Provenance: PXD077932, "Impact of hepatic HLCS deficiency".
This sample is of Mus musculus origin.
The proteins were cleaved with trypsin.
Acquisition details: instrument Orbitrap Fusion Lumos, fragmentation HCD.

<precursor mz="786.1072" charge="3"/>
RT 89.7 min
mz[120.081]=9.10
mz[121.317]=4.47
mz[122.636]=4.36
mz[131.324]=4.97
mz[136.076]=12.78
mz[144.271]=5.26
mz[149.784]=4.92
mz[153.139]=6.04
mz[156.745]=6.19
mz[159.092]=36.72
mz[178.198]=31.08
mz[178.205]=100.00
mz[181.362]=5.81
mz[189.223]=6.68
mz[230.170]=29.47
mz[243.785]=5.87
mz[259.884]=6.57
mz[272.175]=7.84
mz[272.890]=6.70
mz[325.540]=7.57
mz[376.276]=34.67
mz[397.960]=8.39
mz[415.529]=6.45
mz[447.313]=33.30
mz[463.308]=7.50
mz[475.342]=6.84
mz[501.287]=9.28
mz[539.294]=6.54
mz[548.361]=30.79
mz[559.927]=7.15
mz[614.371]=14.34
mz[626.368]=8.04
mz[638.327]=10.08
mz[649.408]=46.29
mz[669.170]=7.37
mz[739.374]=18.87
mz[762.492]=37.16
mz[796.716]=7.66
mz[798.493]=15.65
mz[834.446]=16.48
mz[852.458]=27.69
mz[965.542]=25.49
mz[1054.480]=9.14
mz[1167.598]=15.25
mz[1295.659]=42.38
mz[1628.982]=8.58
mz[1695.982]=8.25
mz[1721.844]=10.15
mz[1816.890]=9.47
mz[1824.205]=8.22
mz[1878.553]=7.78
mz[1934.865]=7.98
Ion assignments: y1 376.28, y2 447.31, y3 548.36, y4 649.41, y5 762.49, b7 638.33, b8 739.37, b9 852.46, b10 965.54, b12 1167.60, b13 1295.66, b9-H2O 834.45, imm. W 159.09, cleaved tag 230.17
Leading candidate: HGLTTGATLISDQWLLTTAK(tmt) (secure, 99%)
Elemental formula: C103[13C]4H175N26[15N]O32
Calculated mass: 2355.3001 Da
Share of listed intensity explained: 50%
Protein's organism: Mus musculus
Residues the ladder does not order: H1-A7, S11-D12, W14-L15